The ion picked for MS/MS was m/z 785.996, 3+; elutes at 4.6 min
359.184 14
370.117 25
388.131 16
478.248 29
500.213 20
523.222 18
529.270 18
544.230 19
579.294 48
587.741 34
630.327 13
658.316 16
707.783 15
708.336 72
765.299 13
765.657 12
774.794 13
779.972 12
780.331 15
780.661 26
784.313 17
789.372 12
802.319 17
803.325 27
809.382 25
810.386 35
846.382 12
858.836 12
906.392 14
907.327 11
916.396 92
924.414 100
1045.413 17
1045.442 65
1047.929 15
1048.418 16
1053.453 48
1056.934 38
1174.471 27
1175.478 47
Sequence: [+57.0215]-SVEREEEEEEEDTETTETK (70%)
Precursor neutral mass: 2354.966 Da
Peak labels: 388.131 -> internal EEE, 478.248 -> y4+, 523.222 -> b8++, 529.270 -> b4+, 544.230 -> internal EREE, 579.294 -> y5+, 587.741 -> b9++, 658.316 -> b5+, 707.783 -> b11-H2O++, 708.336 -> y6+, 765.299 -> b12-H2O++, 780.331 -> parent-NH3+++, 780.661 -> parent-NH3+++ 13C, 809.382 -> y7+, 906.392 -> y8-H2O+, 916.396 -> b7+, 924.414 -> y8+, 1045.442 -> b8+, 1047.929 -> y17-H2O++, 1048.418 -> y17-NH3++, 1053.453 -> y9+, 1056.934 -> y17++, 1174.471 -> b9+

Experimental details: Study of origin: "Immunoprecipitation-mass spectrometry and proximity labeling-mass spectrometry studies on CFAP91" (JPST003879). Sample origin: Mus musculus. The peptides come from proteins digested with trypsin.